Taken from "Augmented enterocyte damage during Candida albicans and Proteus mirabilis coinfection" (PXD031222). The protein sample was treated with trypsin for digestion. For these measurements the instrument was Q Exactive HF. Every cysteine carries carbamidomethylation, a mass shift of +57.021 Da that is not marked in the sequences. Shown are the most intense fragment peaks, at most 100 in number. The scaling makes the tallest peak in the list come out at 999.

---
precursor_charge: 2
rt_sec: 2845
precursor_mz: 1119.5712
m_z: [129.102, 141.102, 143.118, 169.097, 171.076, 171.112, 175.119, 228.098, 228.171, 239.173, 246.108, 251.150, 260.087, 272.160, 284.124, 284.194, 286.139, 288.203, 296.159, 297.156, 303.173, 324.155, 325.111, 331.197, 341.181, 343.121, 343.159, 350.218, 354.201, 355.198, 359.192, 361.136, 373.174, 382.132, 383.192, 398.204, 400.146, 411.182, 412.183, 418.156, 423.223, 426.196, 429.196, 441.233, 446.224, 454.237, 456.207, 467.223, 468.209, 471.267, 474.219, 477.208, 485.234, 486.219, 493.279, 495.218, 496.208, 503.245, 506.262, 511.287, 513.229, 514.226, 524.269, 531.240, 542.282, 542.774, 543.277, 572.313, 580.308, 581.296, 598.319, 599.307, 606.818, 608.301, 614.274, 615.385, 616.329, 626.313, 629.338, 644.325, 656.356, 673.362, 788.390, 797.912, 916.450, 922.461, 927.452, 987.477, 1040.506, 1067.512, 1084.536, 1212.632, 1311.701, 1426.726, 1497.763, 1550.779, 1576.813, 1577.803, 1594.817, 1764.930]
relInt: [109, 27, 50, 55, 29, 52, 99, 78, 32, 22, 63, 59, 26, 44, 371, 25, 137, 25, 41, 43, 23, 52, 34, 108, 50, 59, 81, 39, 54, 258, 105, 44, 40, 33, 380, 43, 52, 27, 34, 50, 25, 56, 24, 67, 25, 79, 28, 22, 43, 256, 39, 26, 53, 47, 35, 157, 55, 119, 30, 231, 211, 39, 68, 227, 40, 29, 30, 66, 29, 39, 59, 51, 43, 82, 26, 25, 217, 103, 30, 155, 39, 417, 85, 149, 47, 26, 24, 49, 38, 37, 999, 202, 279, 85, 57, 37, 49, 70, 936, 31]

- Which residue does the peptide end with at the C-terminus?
  R (arginine).

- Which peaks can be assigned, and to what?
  {"175.119": "y1+", "471.267": "y4+", "572.313": "y5+", "673.362": "y6+", "788.390": "y7+", "916.450": "y8+", "987.477": "y9+", "1084.536": "y10+", "1212.632": "y11+", "606.818": "y11++", "1311.701": "y12+", "656.356": "y12++", "1426.726": "y13+", "1497.763": "y14+", "1594.817": "y15+", "797.912": "y15++", "1764.930": "y17+", "171.112": "b2+", "286.139": "b3+", "373.174": "b4+", "474.219": "b5+", "531.240": "b6+", "644.325": "b7+", "454.237": "y4-NH3+", "1067.512": "y10-NH3+", "1576.813": "y15-H2O+", "1577.803": "y15-NH3+", "456.207": "b5-H2O+", "513.229": "b6-H2O+", "626.313": "b7-H2O+", "143.118": "a2+", "446.224": "a5+", "503.245": "a6+", "616.329": "a7+", "141.102": "int(PA-CO)", "169.097": "int(PA)", "228.098": "int(STG-H2O)", "228.171": "int(VK)", "246.108": "int(STG)", "260.087": "int(GDS)", "272.160": "int(TGI)", "284.124": "int(PAD)", "297.156": "int(PAQ)", "359.192": "int(STGI)", "361.136": "int(GDST)", "383.192": "int(PADV)", "398.204": "int(TPAQ)", "412.183": "int(PAQD)", "511.287": "int(PADVK)", "614.274": "int(PAQDTT)"}

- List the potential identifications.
  LGDSTGIPADVKPAQDTTPAQR
Posterior probability: 99%
Other contenders: n/a

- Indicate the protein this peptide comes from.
  Dihydrolipoyllysine-residue succinyltransferase component of 2-oxoglutarate dehydrogenase complex (sucB, B4ESR0, Proteus mirabilis), residues 79 to 100.

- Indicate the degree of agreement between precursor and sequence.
  Against the calculated m/z of 1119.5717, the error is -0.4 ppm.

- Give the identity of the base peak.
  At m/z 1084.536: y10+, corresponding to the last 10 residues (PAQDTTPAQR), charge 1+.

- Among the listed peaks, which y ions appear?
  y1, y4, y5, y6, y7, y8, y9, y10, y11, y12, y13, y14, y15 and y17.